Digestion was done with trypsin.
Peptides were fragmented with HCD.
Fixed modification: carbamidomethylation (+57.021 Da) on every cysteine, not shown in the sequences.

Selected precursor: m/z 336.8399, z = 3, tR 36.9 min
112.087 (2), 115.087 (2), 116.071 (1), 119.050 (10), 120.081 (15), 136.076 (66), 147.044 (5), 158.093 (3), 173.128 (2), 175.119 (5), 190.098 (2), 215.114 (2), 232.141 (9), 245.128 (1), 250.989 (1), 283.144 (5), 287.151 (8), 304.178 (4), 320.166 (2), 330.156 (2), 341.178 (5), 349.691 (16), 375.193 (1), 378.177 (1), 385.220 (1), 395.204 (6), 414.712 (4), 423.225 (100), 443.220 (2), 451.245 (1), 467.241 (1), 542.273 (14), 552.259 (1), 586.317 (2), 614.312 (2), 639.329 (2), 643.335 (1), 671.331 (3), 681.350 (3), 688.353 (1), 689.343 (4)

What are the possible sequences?
YFRFYGR
Assignment confidence: 99%

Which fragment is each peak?
imm. R-NH3 at 112.087, imm. F at 120.081, imm. Y at 136.076, y1-NH3 at 158.093, y1 at 175.119, y2-NH3 at 215.114, y2 at 232.141, a2 at 283.144, int(FR) at 304.178, y5-NH3(2+) at 341.178, y5(2+) at 349.691, y3-NH3 at 378.177, y3 at 395.204, y6-NH3(2+) at 414.712, y6(2+) at 423.225, int(FRF) at 451.245, b3 at 467.241, y4 at 542.273, a4 at 586.317, b4 at 614.312, y5-NH3 at 681.350

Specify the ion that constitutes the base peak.
m/z 423.225: y6(2+), the last 6 residues (FRFYGR), charge 2+.